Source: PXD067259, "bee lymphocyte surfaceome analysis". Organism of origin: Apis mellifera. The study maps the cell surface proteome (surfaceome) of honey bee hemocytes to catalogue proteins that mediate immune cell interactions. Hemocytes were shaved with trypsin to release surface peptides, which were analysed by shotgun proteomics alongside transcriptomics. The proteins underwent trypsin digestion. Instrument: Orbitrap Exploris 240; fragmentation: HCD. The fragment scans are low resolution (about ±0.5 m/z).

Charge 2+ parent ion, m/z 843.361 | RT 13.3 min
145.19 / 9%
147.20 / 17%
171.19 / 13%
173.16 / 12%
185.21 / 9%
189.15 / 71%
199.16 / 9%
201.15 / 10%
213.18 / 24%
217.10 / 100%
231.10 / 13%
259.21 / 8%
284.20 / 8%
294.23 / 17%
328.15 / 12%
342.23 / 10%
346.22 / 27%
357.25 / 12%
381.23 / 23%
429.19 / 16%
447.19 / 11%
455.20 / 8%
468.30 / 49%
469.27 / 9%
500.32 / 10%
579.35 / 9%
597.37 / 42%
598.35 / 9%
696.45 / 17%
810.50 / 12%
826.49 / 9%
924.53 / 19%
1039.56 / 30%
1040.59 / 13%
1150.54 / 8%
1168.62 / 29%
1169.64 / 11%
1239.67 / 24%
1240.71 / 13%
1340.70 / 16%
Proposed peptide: SEETAEDNNVESSFK (confidence 99%)
Formula: C68H104N18O32; Bonds covered: 13 of 14; Species: Apis mellifera; Order not fixed by the main ion series: S1-E2
Explained peaks: 217.10: b2 | 189.15: a2 | 468.30: y4 | 597.37: y5 | 1039.56: y9 | 1168.62: y10 | 346.22: b3 | 1239.67: y11 | 381.23: y3 | 924.53: y8 | 147.20: y1 | 294.23: y2 | 696.45: y6 | 429.19: b4-H2O | 1340.70: y12 | 1040.59: y9 iso1 | 1240.71: y11 iso1 | 328.15: b3-H2O | 810.50: y7 | 447.19: b4 | 1169.64: y10 iso1 | 500.32: b5-H2O | 199.16: b2-H2O | 579.35: y5-H2O | 469.27: y4 iso1 | 598.35: y5 iso1 | 1150.54: y10-H2O